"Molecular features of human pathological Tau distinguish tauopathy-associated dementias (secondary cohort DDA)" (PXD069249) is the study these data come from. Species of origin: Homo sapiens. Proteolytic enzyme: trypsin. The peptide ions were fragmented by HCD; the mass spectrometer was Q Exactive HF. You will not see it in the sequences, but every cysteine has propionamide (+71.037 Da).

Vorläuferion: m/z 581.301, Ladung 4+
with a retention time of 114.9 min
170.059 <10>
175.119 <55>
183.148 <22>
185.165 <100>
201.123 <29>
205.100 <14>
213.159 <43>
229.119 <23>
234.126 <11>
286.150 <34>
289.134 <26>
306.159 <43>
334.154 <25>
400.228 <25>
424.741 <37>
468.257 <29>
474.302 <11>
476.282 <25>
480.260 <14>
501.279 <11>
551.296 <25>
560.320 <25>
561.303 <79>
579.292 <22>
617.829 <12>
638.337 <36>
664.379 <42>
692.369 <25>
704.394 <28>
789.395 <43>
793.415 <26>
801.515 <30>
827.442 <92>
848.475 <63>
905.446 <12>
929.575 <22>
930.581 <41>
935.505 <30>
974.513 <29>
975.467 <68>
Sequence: KGVEFPMADLDALSPIHTPQR, firm
PTMs: none; Bonds covered: 11 of 20; From protein: TOM1-like protein 2 (TOM1L2, Q6ZVM7); Residues: 147-167; Species: Homo sapiens; Observed mass: 2321.175 Da
Marked peaks:
561.303  b5
975.467  b9
848.475  y7
175.119  y1
789.395  b7
424.741  y7++
638.337  y5
286.150  y2-NH3
935.505  y8
201.123  internal-LS
468.257  y8++
400.228  y3
560.320  y10++
229.119  internal-VE
617.829  y11++
501.279  y4
Further peaks fit a co-eluting peptide: WFYIASAFR/2 at m/z 580.80, with b2 334.154, y4 480.260, y5 551.296, y6 664.379, y7 827.442, y8 974.513